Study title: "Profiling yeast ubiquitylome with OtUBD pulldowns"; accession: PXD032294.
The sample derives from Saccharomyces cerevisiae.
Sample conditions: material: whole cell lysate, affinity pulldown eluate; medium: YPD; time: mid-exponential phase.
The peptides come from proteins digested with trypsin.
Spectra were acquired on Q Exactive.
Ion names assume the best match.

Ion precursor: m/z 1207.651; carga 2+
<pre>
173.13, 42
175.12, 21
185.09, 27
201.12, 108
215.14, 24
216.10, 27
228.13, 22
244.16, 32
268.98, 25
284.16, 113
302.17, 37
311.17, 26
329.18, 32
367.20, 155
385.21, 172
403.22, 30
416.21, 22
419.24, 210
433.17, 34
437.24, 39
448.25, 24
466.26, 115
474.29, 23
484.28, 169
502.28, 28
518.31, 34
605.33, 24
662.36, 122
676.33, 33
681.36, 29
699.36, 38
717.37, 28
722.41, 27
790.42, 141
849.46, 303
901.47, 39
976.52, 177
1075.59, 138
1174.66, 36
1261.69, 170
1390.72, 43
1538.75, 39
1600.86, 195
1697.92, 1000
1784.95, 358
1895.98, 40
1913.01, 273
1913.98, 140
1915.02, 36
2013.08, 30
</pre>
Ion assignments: 173.13 a2+, 175.12 y1+, 185.09 internal SP, 201.12 b2+, 215.14 internal LT, 216.10 internal QS, 228.13 internal VQ, 284.16 b3-H2O+, 302.17 b3+, 311.17 internal TVQ-H2O, 329.18 internal TVQ, 385.21 b4-H2O+, 403.22 b4+, 416.21 internal TVQS, 419.24 y3+, 437.24 internal PPLE, 474.29 a5+, 484.28 b5-H2O+, 502.28 b5+, 518.31 y4+, 605.33 y5+, 662.36 y6+, 699.36 b7-H2O+, 717.37 b7+, 790.42 y7+, 849.46 y16++, 976.52 y9+, 1075.59 y10+, 1174.66 y11+, 1261.69 y12+, 1390.72 y13+, 1600.86 y15+, 1697.92 y16+, 1784.95 y17+, 1895.98 y18-NH3+, 1913.01 y18+
Matches:
- SLTTVQSPPLESVVSVQGSVPFR | 0.99
Modifications: none
Chemical formula: C107H176N28O35
Matched intensity: 85%
Backbone bonds with an ion: 18 of 22
Protein: Protein LDB19 (LDB19, Q12502)
Taxon: Saccharomyces cerevisiae